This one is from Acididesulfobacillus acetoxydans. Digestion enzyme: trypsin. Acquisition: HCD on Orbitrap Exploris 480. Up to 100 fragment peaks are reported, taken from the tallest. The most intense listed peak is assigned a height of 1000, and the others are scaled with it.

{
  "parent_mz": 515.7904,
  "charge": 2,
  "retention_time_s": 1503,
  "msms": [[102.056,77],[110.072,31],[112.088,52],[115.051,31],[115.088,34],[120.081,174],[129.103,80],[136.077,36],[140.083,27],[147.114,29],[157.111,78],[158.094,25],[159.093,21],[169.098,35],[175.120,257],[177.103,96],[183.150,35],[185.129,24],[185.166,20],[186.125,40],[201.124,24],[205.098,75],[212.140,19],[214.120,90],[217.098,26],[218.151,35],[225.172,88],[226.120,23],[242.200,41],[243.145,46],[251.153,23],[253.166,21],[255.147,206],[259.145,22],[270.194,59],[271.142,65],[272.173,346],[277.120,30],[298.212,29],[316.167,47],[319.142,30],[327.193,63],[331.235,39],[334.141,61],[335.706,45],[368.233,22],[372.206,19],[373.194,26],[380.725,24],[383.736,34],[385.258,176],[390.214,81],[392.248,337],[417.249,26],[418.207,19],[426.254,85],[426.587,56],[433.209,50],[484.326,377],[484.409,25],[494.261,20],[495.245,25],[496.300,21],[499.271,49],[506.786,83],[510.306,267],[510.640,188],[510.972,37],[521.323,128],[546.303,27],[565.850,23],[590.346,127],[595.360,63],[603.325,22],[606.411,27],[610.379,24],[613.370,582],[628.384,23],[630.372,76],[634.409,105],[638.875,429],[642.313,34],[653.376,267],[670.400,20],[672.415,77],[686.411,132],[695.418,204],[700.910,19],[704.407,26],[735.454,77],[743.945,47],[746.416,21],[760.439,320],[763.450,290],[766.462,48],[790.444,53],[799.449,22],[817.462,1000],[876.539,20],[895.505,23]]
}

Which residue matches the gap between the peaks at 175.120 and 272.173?
Spacing 97.053 -> proline (P), residue mass 97.053.

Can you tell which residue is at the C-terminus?
Arginine (R)

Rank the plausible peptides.
GGVGFEVIPR
Reliability: 0.99

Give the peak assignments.
y7 817.462; y5 613.370; y4 484.326; y2 272.173; y6 760.439; y1 175.120; y2-NH3 255.147; y3 385.258; imm. F 120.081; GF-CO internal 177.103; b3 214.120; prec-H2O²⁺ 506.786; a5 390.214; y1-H2O 157.111; imm. E 102.056; GF internal 205.098; b4 271.142; y5-H2O 595.360; GFE internal 334.141; imm. R-NH3 112.088; VGFE internal 433.209; a4 243.145; a3 186.125; b2 115.051; FE internal 277.120; y1-NH3 158.094; y6²⁺ 380.725; y3-NH3 368.233; y7-H2O 799.449; y6-NH3²⁺ 372.206; b5 418.207
Probably mixed in: RLPPGLELPRLER/3 at m/z 515.98, with b2 270.194; y3 417.249; b5 521.323; b6 634.409; y5 670.400; b7 763.450; b8 876.539